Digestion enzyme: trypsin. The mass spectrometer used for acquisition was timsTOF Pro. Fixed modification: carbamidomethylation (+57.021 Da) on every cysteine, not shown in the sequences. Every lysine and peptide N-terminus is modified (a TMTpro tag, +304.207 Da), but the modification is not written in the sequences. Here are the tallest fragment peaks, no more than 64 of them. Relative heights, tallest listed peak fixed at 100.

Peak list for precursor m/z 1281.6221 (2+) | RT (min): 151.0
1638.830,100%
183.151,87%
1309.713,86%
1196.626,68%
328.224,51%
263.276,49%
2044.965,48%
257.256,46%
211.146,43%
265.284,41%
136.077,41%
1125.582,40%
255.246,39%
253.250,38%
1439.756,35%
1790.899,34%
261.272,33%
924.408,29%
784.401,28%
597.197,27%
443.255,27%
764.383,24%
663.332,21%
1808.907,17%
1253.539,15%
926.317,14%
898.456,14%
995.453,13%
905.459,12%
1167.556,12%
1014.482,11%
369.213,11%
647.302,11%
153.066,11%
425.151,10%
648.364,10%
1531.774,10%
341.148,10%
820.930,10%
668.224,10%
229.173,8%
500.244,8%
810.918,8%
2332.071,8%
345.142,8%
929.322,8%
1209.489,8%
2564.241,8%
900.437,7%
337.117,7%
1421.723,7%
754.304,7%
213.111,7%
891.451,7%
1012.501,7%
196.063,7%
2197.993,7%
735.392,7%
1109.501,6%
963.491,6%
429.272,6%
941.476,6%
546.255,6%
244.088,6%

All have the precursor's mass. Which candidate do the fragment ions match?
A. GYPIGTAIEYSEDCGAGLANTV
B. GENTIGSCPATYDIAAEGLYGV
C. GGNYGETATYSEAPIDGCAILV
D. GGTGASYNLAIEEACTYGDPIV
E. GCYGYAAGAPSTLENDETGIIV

Select D (GGTGASYNLAIEEACTYGDPIV).

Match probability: 99%
Fragment annotation: b14 = 1638.830, internal PI-CO = 183.151, b11 = 1309.713, b10 = 1196.626, y3 = 328.224, b17-H2O = 2044.965, internal PI = 211.146, immonium Y = 136.077, b9 = 1125.582, y8 = 924.408, y4 = 443.255, y7 = 764.383, y6 = 663.332, y11 = 1253.539, b7 = 898.456, y9 = 995.453, internal CTY = 425.151, b5 = 648.364, b20 = 2332.071, b12-NH3 = 1421.723, b8 = 1012.501, b6 = 735.392